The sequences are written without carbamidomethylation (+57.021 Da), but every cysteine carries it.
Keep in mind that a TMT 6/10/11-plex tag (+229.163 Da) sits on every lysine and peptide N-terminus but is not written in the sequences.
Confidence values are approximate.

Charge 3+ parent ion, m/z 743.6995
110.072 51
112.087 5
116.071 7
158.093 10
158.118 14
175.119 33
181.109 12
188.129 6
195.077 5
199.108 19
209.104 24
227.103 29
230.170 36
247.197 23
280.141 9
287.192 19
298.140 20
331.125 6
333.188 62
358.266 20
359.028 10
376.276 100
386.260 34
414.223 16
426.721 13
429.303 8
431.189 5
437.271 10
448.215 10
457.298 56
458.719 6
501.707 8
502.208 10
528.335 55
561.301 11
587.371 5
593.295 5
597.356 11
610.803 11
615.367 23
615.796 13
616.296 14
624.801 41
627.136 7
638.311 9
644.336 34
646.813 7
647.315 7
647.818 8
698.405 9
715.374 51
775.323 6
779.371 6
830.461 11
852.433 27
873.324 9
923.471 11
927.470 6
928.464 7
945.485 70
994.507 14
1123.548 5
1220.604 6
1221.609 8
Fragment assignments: 175.119: y1, 333.188: y3, 448.215: y4, 561.301: y5, 779.371: y7, 458.719: y8(2+), 287.192: b1, 386.260: b2, 457.298: b3, 528.335: b4, 615.367: b5, 830.461: b7, 945.485: b8, 158.093: y1-NH3, 431.189: y4-NH3, 644.336: y6-CH4SO, 715.374: y7-CH4SO, 852.433: y8-CH4SO, 426.721: y8-CH4SO(2+), 923.471: y9-CH4SO, 994.507: y10-CH4SO, 1123.548: y11-CH4SO, 1220.604: y12-CH4SO, 597.356: b5-H2O, 698.405: b6-H2O, 927.470: b8-H2O, 928.464: b8-NH3, 358.266: a2, 429.303: a3, 587.371: a5, 181.109: internal AH-CO, 199.108: internal PE-CO, 209.104: internal AH, 227.103: internal PE, 280.141: internal AAH, 298.140: internal PEA, 331.125: internal TND, 110.072: imm(H), 112.087: imm(R-NH3), 230.170: intact tag, 1221.609: y12-CH4SO 13C
Best match: GVAASTNDPEAAHAM(+15.99)LDSAR
Match confidence: 0.99
Modified residues: oxidation on M15; Molecular formula: C88[13C]4H150N27[15N]O34S; Share of listed intensity explained: 71%; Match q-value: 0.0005; Source protein: Talin-2 (Tln2, Q71LX4); Protein's organism: Mus musculus; Observed mass: 2228.077 Da

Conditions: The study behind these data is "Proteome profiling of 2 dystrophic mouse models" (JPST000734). Species: Mus musculus. Conditions of this sample: strain: C57BL/6 background; material: tibialis anterior muscle; health: mixed: healthy and Duchenne muscular dystrophy models; time: 80 weeks of age; multiplexed genotypes: wild type, mdx, mdx52 (3 mice each); fraction: IEF fraction 45. The sample was digested using trypsin. Fragment spectra were generated by HCD and measured on Q Exactive.